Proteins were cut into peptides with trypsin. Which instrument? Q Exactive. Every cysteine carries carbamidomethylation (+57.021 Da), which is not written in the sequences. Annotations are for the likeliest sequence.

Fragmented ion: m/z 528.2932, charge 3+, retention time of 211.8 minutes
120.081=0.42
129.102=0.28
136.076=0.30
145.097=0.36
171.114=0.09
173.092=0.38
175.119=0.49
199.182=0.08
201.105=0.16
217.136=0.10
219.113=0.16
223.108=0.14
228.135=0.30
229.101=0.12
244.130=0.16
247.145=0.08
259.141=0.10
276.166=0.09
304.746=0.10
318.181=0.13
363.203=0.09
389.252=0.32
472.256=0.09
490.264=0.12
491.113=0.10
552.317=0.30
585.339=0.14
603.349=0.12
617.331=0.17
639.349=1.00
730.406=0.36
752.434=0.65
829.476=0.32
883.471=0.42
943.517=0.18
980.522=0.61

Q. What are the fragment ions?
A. 175.12 = y1 +R; 276.17 = y2 +T; 389.25 = y3 +I; 552.32 = y4 +Y; 639.35 = y5 +S; 752.43 = y6 +L; 883.47 = y7 +M; 980.52 = y8 +P; 173.09 = b2 +TA; 244.13 = b3 +A; 490.26 = b5 +FV; 603.35 = b6 +L; 259.14 = y2-NH3; 472.26 = b5-H2O; 585.34 = b6-H2O; 145.10 = a2; 201.11 = int(PM-CO); 219.11 = int(AF); 229.10 = int(PM); 247.15 = int(FV); 318.18 = int(AFV); 120.08 = immonium F; 136.08 = immonium Y

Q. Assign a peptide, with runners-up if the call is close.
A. TAAFVLPMLSYITR, probability 99%

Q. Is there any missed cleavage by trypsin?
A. There are none.

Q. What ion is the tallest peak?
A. The peak at m/z 639.349 is y5: the last 5 residues (SYITR), charge 1+.

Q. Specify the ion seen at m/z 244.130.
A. Ion b3 is the peak at m/z 244.130: the first 3 residues (TAA), charge 1+.

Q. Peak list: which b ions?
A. b2, b3, b5 and b6.